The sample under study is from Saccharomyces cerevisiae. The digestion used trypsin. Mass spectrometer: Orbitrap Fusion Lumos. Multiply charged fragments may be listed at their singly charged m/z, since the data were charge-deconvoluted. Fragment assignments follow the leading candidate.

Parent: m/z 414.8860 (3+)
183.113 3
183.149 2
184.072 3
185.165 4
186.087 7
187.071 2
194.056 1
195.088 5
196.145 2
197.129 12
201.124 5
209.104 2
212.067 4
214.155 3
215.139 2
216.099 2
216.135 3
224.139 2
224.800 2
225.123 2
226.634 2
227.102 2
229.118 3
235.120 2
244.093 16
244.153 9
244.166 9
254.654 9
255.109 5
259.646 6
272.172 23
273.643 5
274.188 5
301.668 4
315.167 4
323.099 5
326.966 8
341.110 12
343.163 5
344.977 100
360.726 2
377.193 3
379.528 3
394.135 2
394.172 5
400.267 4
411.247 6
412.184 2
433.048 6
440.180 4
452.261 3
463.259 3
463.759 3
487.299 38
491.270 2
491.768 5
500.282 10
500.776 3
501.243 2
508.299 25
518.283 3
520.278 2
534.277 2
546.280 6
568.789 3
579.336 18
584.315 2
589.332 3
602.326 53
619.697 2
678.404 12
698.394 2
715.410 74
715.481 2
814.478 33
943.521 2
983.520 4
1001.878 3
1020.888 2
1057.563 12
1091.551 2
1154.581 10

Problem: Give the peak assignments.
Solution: 186.087 (b2) | 187.071 (int GE) | 201.124 (int EV-CO) | 216.135 (int SK) | 229.118 (int EV) | 244.093 (int GGE) | 244.153 (y4++) | 272.172 (y2) | 301.668 (y5++) | 343.163 (int GGEV) | 400.267 (y3) | 463.259 (y8-H2O++) | 487.299 (y4) | 491.768 (y9-H2O++) | 500.776 (y9++) | 520.278 (y10-H2O++) | 584.315 (y5-H2O) | 602.326 (y5) | 715.410 (y6) | 814.478 (y7) | 943.521 (y8) | 983.520 (y9-NH3) | 1057.563 (y10) | 1154.581 (y11-NH3)

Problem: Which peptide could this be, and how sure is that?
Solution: ANGGEVLDSKPR, probability 0.99

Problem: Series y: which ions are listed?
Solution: y2, y3, y4, y5, y6, y7, y8, y9 and y10.

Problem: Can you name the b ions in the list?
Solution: b2.

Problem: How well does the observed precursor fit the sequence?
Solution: The calculated m/z equals 414.8861; accordingly, the error equals -0.2 ppm.